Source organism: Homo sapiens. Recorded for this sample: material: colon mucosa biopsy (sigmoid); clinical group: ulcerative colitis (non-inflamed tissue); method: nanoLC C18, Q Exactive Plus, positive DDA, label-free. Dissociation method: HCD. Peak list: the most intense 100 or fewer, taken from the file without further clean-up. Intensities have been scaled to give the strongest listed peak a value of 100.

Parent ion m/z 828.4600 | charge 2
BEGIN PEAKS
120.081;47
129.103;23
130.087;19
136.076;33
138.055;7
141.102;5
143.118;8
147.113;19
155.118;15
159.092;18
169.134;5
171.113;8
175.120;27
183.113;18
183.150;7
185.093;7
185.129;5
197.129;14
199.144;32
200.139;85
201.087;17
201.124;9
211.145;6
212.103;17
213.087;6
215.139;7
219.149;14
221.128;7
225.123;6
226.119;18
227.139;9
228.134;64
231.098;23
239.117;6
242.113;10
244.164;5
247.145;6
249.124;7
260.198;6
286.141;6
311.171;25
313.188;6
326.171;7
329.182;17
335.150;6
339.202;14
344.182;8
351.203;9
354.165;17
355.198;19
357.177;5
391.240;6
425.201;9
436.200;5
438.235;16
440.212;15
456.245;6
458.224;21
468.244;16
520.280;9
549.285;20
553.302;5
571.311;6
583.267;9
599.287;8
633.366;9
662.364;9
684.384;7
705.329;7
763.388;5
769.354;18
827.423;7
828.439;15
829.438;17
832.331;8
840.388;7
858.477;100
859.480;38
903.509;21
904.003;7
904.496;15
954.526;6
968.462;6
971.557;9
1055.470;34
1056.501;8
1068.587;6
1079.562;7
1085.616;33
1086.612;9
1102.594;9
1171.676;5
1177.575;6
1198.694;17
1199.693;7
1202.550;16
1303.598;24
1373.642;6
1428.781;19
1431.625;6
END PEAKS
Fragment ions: 147.113 [y1] | 260.198 [y2] | 391.240 [y3] | 520.280 [y4] | 633.366 [y5] | 858.477 [y7] | 971.557 [y8] | 1085.616 [y9] | 1198.694 [y10] | 1428.781 [y12] | 228.134 [b2] | 329.182 [b3] | 458.224 [b4] | 571.311 [b5] | 129.103 [y1-H2O] | 130.087 [y1-NH3] | 954.526 [y8-NH3] | 1068.587 [y9-NH3] | 311.171 [b3-H2O] | 440.212 [b4-H2O] | 553.302 [b5-H2O] | 200.139 [a2] | 326.171 [internal ITE-H2O] | 339.202 [internal LPQ] | 344.182 [internal ITE] | 357.177 [internal ELN] | 468.244 [internal PQLE] | 599.287 [internal PQLEM] | 859.480 [y7 isotope] | 1086.612 [y9 isotope] | 1199.693 [y10 isotope]
Peptide: NITELNLPQLEMLK
Estimated confidence: 0.99
Share of listed intensity explained: 43%
Backbone bonds with an ion: 11 of 13
Neutral mass: 1654.905 Da
Order not fixed by the main ion series: N1-I2, P8-Q9